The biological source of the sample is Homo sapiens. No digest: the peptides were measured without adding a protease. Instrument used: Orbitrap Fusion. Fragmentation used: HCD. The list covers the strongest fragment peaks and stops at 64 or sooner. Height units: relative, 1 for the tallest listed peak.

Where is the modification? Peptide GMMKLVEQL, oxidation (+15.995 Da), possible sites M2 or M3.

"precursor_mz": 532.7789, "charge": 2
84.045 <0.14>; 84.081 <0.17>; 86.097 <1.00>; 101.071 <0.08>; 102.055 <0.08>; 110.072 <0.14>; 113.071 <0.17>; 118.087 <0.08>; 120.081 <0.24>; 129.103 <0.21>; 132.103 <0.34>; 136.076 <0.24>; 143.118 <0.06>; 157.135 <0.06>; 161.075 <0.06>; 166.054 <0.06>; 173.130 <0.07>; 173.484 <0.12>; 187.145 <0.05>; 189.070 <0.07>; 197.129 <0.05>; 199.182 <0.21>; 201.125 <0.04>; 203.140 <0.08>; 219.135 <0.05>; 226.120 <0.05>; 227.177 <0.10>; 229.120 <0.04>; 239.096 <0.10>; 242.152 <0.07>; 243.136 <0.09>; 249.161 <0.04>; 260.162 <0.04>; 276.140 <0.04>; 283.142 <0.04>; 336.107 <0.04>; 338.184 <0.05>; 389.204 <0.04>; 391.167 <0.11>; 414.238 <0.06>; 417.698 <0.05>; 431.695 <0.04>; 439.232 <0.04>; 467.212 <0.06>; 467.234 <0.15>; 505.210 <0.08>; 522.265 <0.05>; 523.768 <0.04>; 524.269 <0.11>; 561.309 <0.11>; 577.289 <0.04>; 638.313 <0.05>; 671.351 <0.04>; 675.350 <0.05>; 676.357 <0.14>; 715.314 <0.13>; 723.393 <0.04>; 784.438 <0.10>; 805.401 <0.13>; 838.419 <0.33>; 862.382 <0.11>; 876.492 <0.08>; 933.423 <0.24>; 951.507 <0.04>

Modification site M3, peptide GMM(ox)KLVEQL. Modification at M3 explains b2 at 189.070 and y7 at 876.492; modification at M2 does not.

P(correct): 0.99
Peak annotations:
- y1, 132.10
- y2, 260.16
- y3, 389.20
- y7, 876.49
- b2, 189.07
- b3, 336.11
- b5, 577.29
- b6, 676.36
- b7, 805.40
- b8(2+), 467.23
- y2-H2O, 242.15
- y2-NH3, 243.14
- a2, 161.08
- p-NH3(2+), 524.27
- imm(E-H2O), 84.05
- imm(K-NH3), 84.08
- imm(L/I), 86.10
- imm(Q), 101.07
- imm(E), 102.06